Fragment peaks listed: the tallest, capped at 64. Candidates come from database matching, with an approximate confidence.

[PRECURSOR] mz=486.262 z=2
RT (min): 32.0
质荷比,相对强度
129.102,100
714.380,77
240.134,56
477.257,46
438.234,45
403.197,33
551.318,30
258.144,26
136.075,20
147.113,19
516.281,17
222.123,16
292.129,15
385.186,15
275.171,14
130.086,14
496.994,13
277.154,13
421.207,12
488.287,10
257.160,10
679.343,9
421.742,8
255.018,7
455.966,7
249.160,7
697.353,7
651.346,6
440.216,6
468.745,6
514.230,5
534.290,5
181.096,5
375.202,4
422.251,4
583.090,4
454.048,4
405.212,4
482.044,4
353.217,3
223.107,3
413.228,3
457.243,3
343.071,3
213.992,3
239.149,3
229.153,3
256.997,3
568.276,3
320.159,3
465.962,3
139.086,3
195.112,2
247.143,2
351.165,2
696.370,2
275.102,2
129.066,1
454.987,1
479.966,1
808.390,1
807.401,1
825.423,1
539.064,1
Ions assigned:
ion	m/z
y1-H2O	129.102
y1-NH3	130.086
Y immonium	136.075
y1	147.113
b2-H2O	240.134
YL-CO internal	249.160
y2-H2O	257.160
b2	258.144
y2	275.171
YL internal	277.154
YQ internal	292.129
b3-H2O	403.197
LYQ internal	405.212
y6-NH3++	413.228
b3	421.207
y6++	421.742
y3	438.234
YLY internal	440.216
parent-H2O++	477.257
b4-H2O	516.281
b4	534.290
y4	551.318
YLYQ internal	568.276
b5-H2O	679.343
b5	697.353
y5	714.380
b6-H2O	807.401
b6-NH3	808.390
Peptide call: EKYLYQK
ID confidence: 99%
Modifications: none; Calculated monoisotopic mass: 970.5124 Da; Intensity explained: 79%; Protein's organism: Homo sapiens; Observed mass: 970.509 Da

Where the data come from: Derived from Homo sapiens. Digestion: trypsin. These are HCD spectra.